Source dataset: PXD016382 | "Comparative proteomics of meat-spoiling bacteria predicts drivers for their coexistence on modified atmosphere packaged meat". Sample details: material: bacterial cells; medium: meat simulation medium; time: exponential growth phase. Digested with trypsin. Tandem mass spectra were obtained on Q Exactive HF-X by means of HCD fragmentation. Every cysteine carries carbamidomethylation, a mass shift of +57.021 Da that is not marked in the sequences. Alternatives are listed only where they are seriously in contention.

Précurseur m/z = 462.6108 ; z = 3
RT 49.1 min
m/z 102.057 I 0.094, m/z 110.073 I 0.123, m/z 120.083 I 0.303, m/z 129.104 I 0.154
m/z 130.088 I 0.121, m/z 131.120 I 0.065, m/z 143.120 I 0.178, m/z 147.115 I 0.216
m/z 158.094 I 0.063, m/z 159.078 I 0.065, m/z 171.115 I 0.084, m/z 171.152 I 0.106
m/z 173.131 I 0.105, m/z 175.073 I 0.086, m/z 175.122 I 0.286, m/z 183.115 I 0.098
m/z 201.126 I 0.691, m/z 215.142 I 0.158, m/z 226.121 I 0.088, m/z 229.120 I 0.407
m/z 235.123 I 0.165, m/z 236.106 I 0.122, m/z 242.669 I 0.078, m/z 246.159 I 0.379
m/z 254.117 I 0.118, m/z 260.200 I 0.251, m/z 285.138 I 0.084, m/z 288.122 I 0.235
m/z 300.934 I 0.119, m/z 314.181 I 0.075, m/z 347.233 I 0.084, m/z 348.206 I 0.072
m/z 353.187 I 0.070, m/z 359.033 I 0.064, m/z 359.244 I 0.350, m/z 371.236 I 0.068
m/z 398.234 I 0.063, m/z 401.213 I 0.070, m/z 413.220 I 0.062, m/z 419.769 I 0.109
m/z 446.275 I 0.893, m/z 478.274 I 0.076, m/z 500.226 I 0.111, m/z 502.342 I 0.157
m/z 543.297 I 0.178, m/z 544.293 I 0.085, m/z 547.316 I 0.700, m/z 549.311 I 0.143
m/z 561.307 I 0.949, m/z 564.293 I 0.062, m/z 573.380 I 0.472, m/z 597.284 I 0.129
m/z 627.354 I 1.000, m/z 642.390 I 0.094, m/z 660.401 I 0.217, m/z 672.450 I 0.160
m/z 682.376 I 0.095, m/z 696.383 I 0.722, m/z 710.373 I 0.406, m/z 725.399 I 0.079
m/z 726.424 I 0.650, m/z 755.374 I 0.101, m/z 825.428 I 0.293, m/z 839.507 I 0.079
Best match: IREIDVLTGEIK
Chance of being right: 90%
Modifications: none | Chemical formula: C61H108N16O20 | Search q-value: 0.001 | Protein: UvrABC system protein B (uvrB, A0AAW9JXL0) | Organism: Carnobacterium maltaromaticum | Observed mass: 1384.811 Da | Residues the ladder does not order: I1-D5, T8-E10
Fragment matches: 102.057 = immonium E, 129.104 = y1-H2O+, 130.088 = y1-NH3+, 147.115 = y1+, 260.200 = y2+, 288.122 = TGE internal, 314.181 = b5++, 371.236 = y3-H2O+, 547.316 = y5+, 627.354 = b5+, 642.390 = y6-H2O+, 660.401 = y6+, 726.424 = b6+, 839.507 = b7+
Likely interfering peptide: VEFAMTVK [z=2] - 229.120 = b2+, 347.233 = y3+, 478.274 = y4+, 549.311 = y5+, 696.383 = y6+, 825.428 = y7+